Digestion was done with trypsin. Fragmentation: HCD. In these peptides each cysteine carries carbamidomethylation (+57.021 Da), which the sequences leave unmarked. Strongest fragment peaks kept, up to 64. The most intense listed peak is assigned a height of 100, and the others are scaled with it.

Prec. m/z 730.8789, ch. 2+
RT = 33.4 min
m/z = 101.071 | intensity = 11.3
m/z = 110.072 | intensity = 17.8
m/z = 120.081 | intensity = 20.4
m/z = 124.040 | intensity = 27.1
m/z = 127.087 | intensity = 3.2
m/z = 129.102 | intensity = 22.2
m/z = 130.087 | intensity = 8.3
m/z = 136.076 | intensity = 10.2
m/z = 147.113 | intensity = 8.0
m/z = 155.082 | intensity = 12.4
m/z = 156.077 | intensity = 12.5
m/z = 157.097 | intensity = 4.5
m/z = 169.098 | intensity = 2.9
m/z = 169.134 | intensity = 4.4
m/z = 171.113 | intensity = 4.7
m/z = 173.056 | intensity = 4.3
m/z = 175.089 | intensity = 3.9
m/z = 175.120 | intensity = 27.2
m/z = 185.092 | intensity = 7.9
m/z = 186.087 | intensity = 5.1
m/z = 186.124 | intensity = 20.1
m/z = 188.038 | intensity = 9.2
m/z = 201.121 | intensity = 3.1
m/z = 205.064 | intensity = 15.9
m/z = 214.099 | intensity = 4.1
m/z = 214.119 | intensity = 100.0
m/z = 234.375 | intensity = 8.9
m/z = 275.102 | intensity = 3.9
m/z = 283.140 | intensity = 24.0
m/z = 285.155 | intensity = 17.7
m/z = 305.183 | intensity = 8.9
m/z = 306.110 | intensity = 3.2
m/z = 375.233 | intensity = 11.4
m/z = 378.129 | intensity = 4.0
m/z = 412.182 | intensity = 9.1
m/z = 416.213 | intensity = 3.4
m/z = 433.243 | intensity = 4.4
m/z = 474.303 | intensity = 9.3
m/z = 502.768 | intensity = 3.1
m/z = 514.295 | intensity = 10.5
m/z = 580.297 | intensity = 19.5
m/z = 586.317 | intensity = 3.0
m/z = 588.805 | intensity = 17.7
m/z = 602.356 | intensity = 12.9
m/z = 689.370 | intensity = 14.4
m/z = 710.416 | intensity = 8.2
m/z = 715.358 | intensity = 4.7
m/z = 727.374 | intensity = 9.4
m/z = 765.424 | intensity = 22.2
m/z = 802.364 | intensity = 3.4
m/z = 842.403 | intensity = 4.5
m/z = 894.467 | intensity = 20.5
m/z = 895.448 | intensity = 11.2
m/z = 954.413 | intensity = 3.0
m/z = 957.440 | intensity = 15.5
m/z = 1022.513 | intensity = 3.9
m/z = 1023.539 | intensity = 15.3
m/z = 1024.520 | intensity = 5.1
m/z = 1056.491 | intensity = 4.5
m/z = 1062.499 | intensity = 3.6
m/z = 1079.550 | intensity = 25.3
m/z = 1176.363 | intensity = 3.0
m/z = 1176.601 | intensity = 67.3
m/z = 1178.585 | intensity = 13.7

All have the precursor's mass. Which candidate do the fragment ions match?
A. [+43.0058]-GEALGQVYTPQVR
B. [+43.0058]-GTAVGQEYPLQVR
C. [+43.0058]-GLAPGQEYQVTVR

Select C ([+43.0058]-GLAPGQEYQVTVR).

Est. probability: 99%
Peak labels:
ion	m/z
y1	175.120
y3	375.233
y4	474.303
y5	602.356
y6	765.424
y7	894.467
y9	1079.550
y10	1176.601
y10^2+	588.805
b2	214.119
b3	285.155
a2	186.124
int. PG-CO	127.087
int. PG	155.082
int. AP	169.098
int. GQ	186.087
int. VT	201.121
int. PGQ	283.140
int. PGQE	412.182
Imm-Q	101.071
Imm-Y	136.076